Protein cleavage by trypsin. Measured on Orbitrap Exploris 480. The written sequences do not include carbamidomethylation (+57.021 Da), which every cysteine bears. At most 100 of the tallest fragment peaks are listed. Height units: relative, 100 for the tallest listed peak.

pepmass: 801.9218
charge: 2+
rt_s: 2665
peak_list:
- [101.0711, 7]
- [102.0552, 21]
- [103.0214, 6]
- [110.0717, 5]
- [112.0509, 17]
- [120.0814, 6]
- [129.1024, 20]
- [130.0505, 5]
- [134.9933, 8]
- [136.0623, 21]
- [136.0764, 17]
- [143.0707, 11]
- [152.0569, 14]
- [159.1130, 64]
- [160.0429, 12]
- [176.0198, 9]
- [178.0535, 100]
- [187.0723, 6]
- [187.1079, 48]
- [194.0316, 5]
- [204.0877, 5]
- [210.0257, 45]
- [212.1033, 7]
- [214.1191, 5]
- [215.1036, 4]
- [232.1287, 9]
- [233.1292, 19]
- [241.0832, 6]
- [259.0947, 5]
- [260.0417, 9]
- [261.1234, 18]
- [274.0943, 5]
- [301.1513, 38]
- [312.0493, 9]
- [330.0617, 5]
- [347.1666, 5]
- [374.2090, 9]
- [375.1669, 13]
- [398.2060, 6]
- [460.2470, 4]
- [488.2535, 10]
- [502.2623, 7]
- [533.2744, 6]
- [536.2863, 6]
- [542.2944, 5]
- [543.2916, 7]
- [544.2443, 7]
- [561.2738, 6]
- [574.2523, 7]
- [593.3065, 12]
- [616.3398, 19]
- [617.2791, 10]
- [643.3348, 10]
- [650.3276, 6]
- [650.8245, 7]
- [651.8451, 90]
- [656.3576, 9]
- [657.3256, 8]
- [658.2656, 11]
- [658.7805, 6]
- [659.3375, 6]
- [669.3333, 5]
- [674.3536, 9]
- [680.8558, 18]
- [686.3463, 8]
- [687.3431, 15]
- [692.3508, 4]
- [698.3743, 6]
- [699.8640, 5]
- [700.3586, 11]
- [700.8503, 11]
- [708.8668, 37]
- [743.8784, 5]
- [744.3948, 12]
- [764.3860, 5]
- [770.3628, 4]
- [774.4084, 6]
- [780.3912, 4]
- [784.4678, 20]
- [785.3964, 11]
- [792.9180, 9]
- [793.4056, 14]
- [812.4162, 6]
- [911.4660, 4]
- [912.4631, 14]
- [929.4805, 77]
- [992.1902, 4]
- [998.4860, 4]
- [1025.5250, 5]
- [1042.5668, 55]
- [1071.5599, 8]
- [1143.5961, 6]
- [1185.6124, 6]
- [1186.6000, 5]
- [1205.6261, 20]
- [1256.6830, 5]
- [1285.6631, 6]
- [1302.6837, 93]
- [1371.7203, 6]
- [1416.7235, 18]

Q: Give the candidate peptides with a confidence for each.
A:
#1 SVNPYLQGQRLDNV: very high

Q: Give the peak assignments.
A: 232.1287 y2, 460.2470 y4, 616.3398 y5, 744.3948 y6, 929.4805 y8, 1042.5668 y9, 1205.6261 y10, 1302.6837 y11, 651.8451 y11++, 1416.7235 y12, 708.8668 y12++, 187.1079 b2, 301.1513 b3, 398.2060 b4, 561.2738 b5, 674.3536 b6, 1143.5961 b10, 1256.6830 b11, 1371.7203 b12, 686.3463 b12++, 214.1191 y2-H2O, 215.1036 y2-NH3, 911.4660 y8-H2O, 912.4631 y8-NH3, 1025.5250 y9-NH3, 1285.6631 y11-NH3, 643.3348 y11-NH3++, 699.8640 y12-H2O++, 700.3586 y12-NH3++, 544.2443 b5-NH3, 657.3256 b6-NH3, 785.3964 b7-NH3, 159.1130 a2, 533.2744 a5, 792.9180 precursor-H2O++, 793.4056 precursor-NH3++, 212.1033 int(NP), 233.1292 int(PY-CO), 261.1234 int(PY), 374.2090 int(PYL), 375.1669 int(NPY), 488.2535 int(NPYL), 687.3431 int(PYLQGQ), 101.0711 immonium Q, 136.0764 immonium Y

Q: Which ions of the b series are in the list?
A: b2, b3, b4, b5, b6, b10, b11 and b12.

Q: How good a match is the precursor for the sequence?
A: Referenced to the computed m/z of 801.9154, the error is +8.0 ppm.

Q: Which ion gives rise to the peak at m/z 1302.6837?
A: That peak, m/z 1302.6837, is y11: the last 11 residues (PYLQGQRLDNV), charge 1+.

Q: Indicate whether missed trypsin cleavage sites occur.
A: missed=1; after R10.